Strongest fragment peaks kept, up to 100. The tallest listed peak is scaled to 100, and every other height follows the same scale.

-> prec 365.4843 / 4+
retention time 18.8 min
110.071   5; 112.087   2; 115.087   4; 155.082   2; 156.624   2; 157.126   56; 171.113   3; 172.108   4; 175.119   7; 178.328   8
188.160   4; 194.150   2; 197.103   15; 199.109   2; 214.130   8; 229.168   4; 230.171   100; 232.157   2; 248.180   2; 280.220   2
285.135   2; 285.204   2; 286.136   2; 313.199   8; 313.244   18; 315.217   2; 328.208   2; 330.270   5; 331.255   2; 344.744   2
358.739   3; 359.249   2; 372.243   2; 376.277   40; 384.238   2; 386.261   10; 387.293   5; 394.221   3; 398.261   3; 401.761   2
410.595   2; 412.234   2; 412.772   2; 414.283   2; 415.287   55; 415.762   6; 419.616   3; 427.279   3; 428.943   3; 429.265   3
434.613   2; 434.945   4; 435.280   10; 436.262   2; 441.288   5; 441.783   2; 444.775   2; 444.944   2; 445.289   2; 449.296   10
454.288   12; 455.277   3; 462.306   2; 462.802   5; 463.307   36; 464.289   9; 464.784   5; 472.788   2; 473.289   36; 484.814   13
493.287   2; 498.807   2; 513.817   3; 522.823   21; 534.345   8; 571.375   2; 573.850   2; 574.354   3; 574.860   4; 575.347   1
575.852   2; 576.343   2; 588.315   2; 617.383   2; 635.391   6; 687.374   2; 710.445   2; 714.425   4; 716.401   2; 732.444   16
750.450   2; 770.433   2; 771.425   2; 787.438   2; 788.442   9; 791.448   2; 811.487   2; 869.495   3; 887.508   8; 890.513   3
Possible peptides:
#1 GK[TMT6plex]VGRPTASK[TMT6plex] | 0.99
PTMs: a TMT 6/10/11-plex tag on K2 and a TMT 6/10/11-plex tag on K10 | Molecular formula: C58[13C]8H117N17[15N]2O17 | Calculated monoisotopic mass: 1457.9084 Da | Error: -0.2 ppm | Explained intensity: 54% | Bond coverage: 8 of 9 | Protein's organism: Homo sapiens | Stretches of unproven order: G1-K2
Assignments: 230.171 -> intact tag | 415.287 -> b2 | 376.277 -> y1 | 463.307 -> y2 | 473.289 -> y7(2+) | 522.823 -> y8(2+) | 732.444 -> y5 | 454.288 -> b7-H2O(2+) | 464.289 -> y7-H2O(2+) | 534.345 -> y3 | 313.199 -> internal VGR | 635.391 -> y4 | 387.293 -> a2 | 714.425 -> y5-H2O | 513.817 -> y8-H2O(2+) | 398.261 -> b2-NH3 | 617.383 -> y4-H2O | 436.262 -> y6-NH3(2+) | 112.087 -> immonium R-NH3 | 445.289 -> y2-H2O | 359.249 -> y1-NH3 | 232.157 -> y2(2+) | 710.445 -> b5-NH3 | 444.775 -> y6(2+) | 571.375 -> b4 | 498.807 -> b8(2+) | 412.772 -> b6(2+)

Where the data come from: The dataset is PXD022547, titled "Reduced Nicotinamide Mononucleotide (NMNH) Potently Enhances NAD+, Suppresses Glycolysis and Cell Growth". Organism: Homo sapiens. Experimental condition: material: cultured cells. The sample was digested using trypsin. Tandem mass spectra were obtained on Orbitrap Fusion Lumos by means of HCD fragmentation.